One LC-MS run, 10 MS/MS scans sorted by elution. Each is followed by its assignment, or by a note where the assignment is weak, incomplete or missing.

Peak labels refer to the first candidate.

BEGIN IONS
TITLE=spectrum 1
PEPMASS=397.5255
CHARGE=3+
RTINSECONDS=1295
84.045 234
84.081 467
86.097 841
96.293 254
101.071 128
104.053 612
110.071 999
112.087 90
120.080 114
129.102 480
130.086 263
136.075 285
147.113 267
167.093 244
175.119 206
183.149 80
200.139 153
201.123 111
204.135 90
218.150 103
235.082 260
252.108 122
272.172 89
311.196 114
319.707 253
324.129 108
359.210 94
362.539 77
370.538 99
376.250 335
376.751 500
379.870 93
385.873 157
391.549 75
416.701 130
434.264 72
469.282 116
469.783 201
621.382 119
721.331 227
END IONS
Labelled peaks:
m/z 147.113: y1
m/z 218.150: y2
m/z 416.701: y6^2+
m/z 129.102: y1-18
m/z 130.086: y1-17
m/z 200.139: y2-18
m/z 201.123: y2-17
m/z 84.045: Imm-E-18
m/z 84.081: Imm-K-17
m/z 86.097: Imm-L/I
m/z 101.071: Imm-Q
m/z 104.053: Imm-M
m/z 110.071: Imm-H
m/z 136.075: Imm-Y
Best match: MNLH[Carbamidomethyl]EYQAK
Est. probability: 30%

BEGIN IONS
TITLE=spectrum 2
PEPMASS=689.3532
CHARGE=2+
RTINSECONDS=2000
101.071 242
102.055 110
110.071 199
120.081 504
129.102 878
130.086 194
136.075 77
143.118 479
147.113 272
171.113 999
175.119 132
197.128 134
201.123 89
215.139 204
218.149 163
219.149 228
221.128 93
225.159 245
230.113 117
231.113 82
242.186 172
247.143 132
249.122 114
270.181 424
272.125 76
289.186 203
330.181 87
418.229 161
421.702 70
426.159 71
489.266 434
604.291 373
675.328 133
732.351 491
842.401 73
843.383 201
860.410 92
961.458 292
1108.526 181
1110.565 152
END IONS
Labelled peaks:
m/z 147.113: y1
m/z 218.149: y2
m/z 289.186: y3
m/z 418.229: y4
m/z 489.266: y5
m/z 604.291: y6
m/z 675.328: y7
m/z 732.351: y8
m/z 860.410: y9
m/z 961.458: y10
m/z 1108.526: y11
m/z 171.113: b2
m/z 270.181: b3
m/z 129.102: y1-18
m/z 130.086: y1-17
m/z 201.123: y2-17
m/z 842.401: y9-18
m/z 843.383: y9-17
m/z 421.702: y9-18^2+
m/z 143.118: a2
m/z 242.186: a3
m/z 219.149: internal VF-28
m/z 221.128: internal FT-28
m/z 230.113: internal TQ
m/z 231.113: internal FT-18
m/z 247.143: internal VF
m/z 249.122: internal FT
m/z 272.125: internal AEA
m/z 101.071: Imm-Q
m/z 102.055: Imm-E
m/z 120.081: Imm-F
Best match: VAVFTQGAN[Deamidated]AEAAK
Est. probability: 99%

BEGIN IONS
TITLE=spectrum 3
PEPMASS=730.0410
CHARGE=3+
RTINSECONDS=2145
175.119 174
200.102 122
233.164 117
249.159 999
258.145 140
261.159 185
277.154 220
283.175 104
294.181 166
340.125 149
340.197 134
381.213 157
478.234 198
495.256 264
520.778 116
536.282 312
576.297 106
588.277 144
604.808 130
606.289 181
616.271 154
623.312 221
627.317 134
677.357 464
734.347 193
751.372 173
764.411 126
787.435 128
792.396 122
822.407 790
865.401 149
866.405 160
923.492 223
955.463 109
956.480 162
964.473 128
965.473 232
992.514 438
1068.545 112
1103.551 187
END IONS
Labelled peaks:
m/z 294.181: y2
m/z 381.213: y3
m/z 495.256: y4
m/z 623.312: y5
m/z 751.372: y6
m/z 822.407: y7
m/z 992.514: y9
m/z 956.480: y16^2+
m/z 277.154: b2
m/z 616.271: b5
m/z 955.463: b7
m/z 478.234: b7^2+
m/z 1068.545: b8
m/z 627.317: b10^2+
m/z 606.289: y5-17
m/z 734.347: y6-17
m/z 1103.551: y10-17
m/z 249.159: a2
m/z 588.277: a5
m/z 200.102: internal AQ
m/z 340.125: internal SDH
Best match: YLSDHPK[Glutaryl]LQGIAQQNSFK
Est. probability: 90%

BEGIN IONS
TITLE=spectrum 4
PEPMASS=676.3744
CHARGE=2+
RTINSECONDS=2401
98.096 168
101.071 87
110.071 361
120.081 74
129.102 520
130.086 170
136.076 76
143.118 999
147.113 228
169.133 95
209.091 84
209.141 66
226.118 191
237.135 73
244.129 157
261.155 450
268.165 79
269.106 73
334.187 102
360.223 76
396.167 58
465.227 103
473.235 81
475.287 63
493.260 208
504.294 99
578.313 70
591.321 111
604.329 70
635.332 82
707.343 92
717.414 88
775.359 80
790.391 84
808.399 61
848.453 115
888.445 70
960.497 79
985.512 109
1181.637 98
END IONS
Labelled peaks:
m/z 147.113: y1
m/z 261.155: y2
m/z 475.287: y4
m/z 604.329: y5
m/z 717.414: y6
m/z 848.453: y7
m/z 985.512: y8
m/z 493.260: y8^2+
m/z 1181.637: y10
m/z 591.321: y10^2+
m/z 268.165: b2
m/z 504.294: b4
m/z 635.332: b5
m/z 129.102: y1-18
m/z 130.086: y1-17
m/z 244.129: y2-17
m/z 960.497: b8-18
m/z 143.118: a1
m/z 209.141: internal VH-28
m/z 237.135: internal VH
m/z 269.106: internal HM
m/z 334.187: internal PVH
m/z 465.227: internal PVHM
m/z 578.313: internal PVHMI
m/z 110.071: Imm-H
Best match: [Carbamidomethyl]-IPVHMIETINK
Est. probability: 90%

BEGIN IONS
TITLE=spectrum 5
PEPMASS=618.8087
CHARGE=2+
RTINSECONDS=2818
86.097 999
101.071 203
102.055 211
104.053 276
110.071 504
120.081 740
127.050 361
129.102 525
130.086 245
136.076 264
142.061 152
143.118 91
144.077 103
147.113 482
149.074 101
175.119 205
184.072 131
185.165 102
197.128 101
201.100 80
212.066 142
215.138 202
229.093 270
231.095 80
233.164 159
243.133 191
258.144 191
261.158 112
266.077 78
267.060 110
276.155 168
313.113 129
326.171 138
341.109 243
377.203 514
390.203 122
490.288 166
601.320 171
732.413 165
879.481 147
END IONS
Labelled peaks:
m/z 147.113: y1
m/z 276.155: y2
m/z 377.203: y3
m/z 490.288: y4
m/z 732.413: y6
m/z 879.481: y7
m/z 229.093: b2
m/z 129.102: y1-18
m/z 130.086: y1-17
m/z 258.144: y2-18
m/z 601.320: y5-18
m/z 212.066: b2-17
m/z 341.109: b3-17
m/z 144.077: a1
m/z 201.100: a2
m/z 197.128: internal IT-18
m/z 215.138: internal IT
m/z 231.095: internal TE
m/z 233.164: internal FI-28
m/z 243.133: internal IE
m/z 261.158: internal FI
m/z 390.203: internal EFI
m/z 86.097: Imm-L/I
m/z 102.055: Imm-E
m/z 120.081: Imm-F
Best match: [Carbamidomethyl]-NGEFIEITEK
Est. probability: 50%

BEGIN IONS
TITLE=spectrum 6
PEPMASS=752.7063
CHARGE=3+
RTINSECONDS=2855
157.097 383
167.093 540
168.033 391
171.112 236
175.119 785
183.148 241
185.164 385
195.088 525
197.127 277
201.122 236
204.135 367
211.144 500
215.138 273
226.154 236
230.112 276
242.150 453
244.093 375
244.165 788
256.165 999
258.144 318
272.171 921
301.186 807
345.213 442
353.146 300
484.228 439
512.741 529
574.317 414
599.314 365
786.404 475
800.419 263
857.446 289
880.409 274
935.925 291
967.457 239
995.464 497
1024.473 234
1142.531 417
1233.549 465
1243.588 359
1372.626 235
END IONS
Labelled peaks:
m/z 244.165: y2
m/z 995.464: y8
m/z 1142.531: y9
m/z 1243.588: y10
m/z 1372.626: y11
m/z 880.409: y15^2+
m/z 157.097: b2
m/z 256.165: b3
m/z 226.154: y2-18
m/z 935.925: y16-17^2+
Best match: VGVLQGTTQETFGNEH[Carbamidomethyl]WAPK
Est. probability: 30%

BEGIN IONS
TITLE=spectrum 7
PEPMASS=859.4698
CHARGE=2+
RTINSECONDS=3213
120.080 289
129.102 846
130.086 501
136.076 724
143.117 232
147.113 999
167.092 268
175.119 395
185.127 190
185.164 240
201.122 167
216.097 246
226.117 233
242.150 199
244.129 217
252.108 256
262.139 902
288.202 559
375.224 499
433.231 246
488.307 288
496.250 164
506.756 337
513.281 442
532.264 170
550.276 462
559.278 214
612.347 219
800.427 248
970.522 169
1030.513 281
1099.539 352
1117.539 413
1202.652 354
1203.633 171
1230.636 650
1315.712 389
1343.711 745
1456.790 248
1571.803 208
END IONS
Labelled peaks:
m/z 147.113: y1
m/z 262.139: y2
m/z 375.224: y3
m/z 488.307: y4
m/z 513.281: b4
m/z 612.347: b5
m/z 800.427: b7
m/z 1030.513: b9
m/z 1117.539: b10
m/z 559.278: b10^2+
m/z 1230.636: b11
m/z 1343.711: b12
m/z 1456.790: b13
m/z 1571.803: b14
m/z 129.102: y1-18
m/z 130.086: y1-17
m/z 244.129: y2-18
m/z 496.250: b4-17
m/z 506.756: b9-18^2+
m/z 1099.539: b10-18
m/z 550.276: b10-18^2+
m/z 1315.712: a12
m/z 201.122: internal SL
Best match: [Carbamidomethyl]-ARLDVSTTESLLIDK
Est. probability: 40%
Competing matches: ARLD[Carbamidomethyl]VSTTESLLIDK, probability 15%

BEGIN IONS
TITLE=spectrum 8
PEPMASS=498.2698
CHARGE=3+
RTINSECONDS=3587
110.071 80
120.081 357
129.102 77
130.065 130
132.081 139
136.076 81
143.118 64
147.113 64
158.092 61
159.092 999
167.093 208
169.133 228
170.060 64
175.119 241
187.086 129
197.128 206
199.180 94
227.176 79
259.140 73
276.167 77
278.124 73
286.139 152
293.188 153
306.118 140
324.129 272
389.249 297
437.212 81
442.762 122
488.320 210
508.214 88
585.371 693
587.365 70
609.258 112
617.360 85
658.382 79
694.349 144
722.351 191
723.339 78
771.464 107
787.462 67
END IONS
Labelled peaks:
m/z 175.119: y1
m/z 276.167: y2
m/z 389.249: y3
m/z 488.320: y4
m/z 585.371: y5
m/z 293.188: y5^2+
m/z 771.464: y6
m/z 324.129: b2
m/z 437.212: b3
m/z 609.258: b5
m/z 722.351: b6
m/z 158.092: y1-17
m/z 259.140: y2-17
m/z 306.118: b2-18
m/z 694.349: a6
m/z 169.133: internal PV-28
m/z 197.128: internal PV
m/z 286.139: internal IDG
m/z 110.071: Imm-H
m/z 159.092: Imm-W
Best match: [Carbamidomethyl]-EHIDGLWPVLTR
Est. probability: 45%
Competing matches: EH[Carbamidomethyl]IDGLWPVLTR, probability 25%

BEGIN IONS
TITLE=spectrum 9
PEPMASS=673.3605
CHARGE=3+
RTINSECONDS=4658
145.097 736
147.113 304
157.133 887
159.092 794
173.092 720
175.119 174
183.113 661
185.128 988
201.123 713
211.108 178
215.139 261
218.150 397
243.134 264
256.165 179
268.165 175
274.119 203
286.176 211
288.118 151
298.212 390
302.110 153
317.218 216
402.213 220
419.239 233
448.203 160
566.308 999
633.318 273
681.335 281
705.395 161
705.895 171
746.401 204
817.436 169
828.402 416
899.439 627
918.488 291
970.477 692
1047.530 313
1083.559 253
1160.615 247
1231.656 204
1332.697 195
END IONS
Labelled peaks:
m/z 147.113: y1
m/z 448.203: y4
m/z 633.318: y5
m/z 746.401: y6
m/z 817.436: y7
m/z 918.488: y8
m/z 1047.530: y9
m/z 1160.615: y10
m/z 1231.656: y11
m/z 1332.697: y12
m/z 173.092: b2
m/z 286.176: b3
m/z 268.165: b3-18
m/z 145.097: a2
m/z 288.118: internal ESA
Best match: TAIESALTALETALK[Carbamidomethyl]GEDK
Est. probability: 70%

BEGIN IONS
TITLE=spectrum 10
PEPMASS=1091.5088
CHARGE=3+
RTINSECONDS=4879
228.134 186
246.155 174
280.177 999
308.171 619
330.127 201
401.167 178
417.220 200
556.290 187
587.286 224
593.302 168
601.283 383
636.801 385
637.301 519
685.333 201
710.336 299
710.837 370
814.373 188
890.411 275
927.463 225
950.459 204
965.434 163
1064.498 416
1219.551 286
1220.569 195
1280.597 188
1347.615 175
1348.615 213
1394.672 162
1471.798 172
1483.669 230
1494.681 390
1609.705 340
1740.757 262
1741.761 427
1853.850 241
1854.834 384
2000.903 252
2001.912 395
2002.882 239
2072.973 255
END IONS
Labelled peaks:
m/z 246.155: y2
m/z 556.290: y4
m/z 685.333: y5
m/z 814.373: y6
m/z 927.463: y7
m/z 1219.551: y9
m/z 1347.615: y10
m/z 1494.681: y11
m/z 1609.705: y12
m/z 1740.757: y13
m/z 1853.850: y14
m/z 2000.903: y15
m/z 308.171: b2
m/z 593.302: b5
m/z 950.459: b8
m/z 1064.498: b9
m/z 601.283: b10^2+
m/z 636.801: b11^2+
m/z 710.336: b12^2+
m/z 280.177: a2
m/z 637.301: b11^2+ M+1
m/z 710.837: b12^2+ M+1
m/z 1348.615: y10 M+1
m/z 1741.761: y13 M+1
m/z 2001.912: y15 M+1
Best match: H[Carbamidomethyl]IGLDELDNHAFLMDFQEYLEEFYAR
Est. probability: 40%
Competing matches: [Carbamidomethyl]-HIGLDELDNHAFLMDFQEYLEEFYAR, probability 30%

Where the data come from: Species: Escherichia coli. Proteins were subjected to digestion with trypsin. Measured on Q Exactive (HCD).